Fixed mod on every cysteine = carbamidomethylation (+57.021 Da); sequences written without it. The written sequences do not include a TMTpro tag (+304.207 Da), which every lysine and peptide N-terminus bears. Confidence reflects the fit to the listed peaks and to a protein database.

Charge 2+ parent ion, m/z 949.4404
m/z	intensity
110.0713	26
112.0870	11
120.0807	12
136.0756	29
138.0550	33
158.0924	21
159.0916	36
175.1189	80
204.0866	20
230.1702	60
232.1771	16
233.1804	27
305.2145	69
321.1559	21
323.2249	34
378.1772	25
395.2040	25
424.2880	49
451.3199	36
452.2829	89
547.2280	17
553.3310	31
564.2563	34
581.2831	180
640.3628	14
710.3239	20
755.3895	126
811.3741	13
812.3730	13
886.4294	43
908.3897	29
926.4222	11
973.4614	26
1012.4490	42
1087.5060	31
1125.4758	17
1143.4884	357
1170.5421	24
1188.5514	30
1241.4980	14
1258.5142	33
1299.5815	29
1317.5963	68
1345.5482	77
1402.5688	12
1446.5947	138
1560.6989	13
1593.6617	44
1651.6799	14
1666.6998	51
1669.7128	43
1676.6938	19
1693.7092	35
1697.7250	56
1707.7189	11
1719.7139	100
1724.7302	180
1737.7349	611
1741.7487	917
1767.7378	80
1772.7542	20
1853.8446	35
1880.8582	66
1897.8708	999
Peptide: FTSDMSNTEWGYR
Conf.: high
Chemical formula: C77[13C]7H121N19[15N]2O27S; Error: +1.3 ppm; Bonds covered: 12 of 12; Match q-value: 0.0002; From protein: Zinc finger ZZ-type and EF-hand domain containing 1 (Zzef1, D3ZG78); Species: Rattus norvegicus; Precursor neutral mass: 1896.866 Da; Order not fixed by the main ion series: none
Explained peaks:
* 1897.8708 = prec
* 1143.4884 = y9
* 581.2831 = y4
* 1446.5947 = y12
* 755.3895 = b4
* 452.2829 = b1
* 175.1189 = y1
* 1345.5482 = y11
* 305.2145 = whole tag
* 1317.5963 = b9
* 424.2880 = a1
* 886.4294 = b5
* 1012.4490 = y8
* 159.0916 = immonium W
* 564.2563 = y4-NH3
* 1258.5142 = y10
* 1087.5060 = b7
* 553.3310 = b2
* 1188.5514 = b8
* 908.3897 = y7-NH3
* 136.0756 = immonium Y
* 1299.5815 = b9-H2O
* 973.4614 = b6
* 378.1772 = y3-NH3
* 395.2040 = y3
* 1170.5421 = b8-H2O
* 321.1559 = y2-NH3
* 158.0924 = y1-NH3
* 710.3239 = y5
* 1125.4758 = y9-H2O
* 1241.4980 = y10-NH3
* 640.3628 = b3
* 1560.6989 = b11
* 812.3730 = y6 iso1
* 811.3741 = y6
* 120.0807 = immonium F
* 112.0870 = immonium R-NH3

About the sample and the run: Material from Rattus norvegicus was analysed. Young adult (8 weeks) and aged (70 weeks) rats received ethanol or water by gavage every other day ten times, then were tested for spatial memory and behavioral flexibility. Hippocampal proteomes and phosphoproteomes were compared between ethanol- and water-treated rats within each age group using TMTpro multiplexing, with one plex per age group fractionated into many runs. The sample: material: hippocampus; time: young adult (8 weeks old at start); tmt mix: ethanol gavage and water gavage rats; fraction: 1. The proteins were cleaved with trypsin. The measurements were made on Q Exactive HF.